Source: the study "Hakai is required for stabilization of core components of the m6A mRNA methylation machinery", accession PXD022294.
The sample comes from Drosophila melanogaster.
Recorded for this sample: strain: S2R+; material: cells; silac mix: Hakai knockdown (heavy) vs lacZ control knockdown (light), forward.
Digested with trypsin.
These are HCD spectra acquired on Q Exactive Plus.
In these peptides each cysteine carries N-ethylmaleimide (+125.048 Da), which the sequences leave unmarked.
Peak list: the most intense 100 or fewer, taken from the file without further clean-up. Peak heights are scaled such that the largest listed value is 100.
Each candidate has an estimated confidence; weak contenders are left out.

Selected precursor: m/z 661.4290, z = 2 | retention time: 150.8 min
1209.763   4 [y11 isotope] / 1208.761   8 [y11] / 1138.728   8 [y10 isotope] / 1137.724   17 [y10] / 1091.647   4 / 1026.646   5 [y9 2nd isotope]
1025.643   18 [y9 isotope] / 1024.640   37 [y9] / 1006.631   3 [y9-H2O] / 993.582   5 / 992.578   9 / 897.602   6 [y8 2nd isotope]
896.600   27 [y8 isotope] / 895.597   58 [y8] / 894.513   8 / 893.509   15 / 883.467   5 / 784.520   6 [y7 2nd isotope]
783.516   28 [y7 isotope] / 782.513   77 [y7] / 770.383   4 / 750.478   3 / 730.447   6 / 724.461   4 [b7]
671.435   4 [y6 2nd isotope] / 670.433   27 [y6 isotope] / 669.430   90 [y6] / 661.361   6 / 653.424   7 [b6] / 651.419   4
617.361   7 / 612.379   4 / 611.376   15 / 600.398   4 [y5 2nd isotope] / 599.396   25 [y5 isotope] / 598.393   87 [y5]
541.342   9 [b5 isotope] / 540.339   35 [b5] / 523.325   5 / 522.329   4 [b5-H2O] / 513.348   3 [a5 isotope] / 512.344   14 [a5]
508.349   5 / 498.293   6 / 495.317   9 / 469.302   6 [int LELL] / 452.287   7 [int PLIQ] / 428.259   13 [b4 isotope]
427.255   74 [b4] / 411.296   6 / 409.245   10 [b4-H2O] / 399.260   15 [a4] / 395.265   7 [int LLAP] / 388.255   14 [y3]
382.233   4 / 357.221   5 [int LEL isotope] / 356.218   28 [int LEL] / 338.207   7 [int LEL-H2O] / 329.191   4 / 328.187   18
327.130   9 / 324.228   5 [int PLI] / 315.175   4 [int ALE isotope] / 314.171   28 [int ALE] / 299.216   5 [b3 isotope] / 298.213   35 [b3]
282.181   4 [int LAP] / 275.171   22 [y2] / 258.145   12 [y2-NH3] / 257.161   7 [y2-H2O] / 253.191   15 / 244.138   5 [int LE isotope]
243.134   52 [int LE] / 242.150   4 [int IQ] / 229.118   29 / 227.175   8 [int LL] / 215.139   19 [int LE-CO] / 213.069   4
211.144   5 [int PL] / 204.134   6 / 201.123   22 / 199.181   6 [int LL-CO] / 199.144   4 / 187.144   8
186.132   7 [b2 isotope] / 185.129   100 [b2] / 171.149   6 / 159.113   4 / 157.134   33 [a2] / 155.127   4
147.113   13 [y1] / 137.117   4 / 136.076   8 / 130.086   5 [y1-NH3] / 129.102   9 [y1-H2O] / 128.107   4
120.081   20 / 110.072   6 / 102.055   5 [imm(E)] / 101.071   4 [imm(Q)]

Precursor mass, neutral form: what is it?
M = (m/z − 1.00728) × 2 = 1320.843 Da.

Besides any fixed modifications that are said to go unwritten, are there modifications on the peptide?
No, none.

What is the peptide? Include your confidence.
IALELLAPLIQK
Chance of being right: 0.99
Other possibilities: none in contention

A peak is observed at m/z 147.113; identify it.
m/z 147.113 represents y1, namely the last residue (K), charge 1+.

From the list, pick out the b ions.
b2, b3, b4, b5, b6 and b7.

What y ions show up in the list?
y1, y2, y3, y5, y6, y7, y8, y9, y10 and y11.

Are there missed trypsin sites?
Zero missed sites.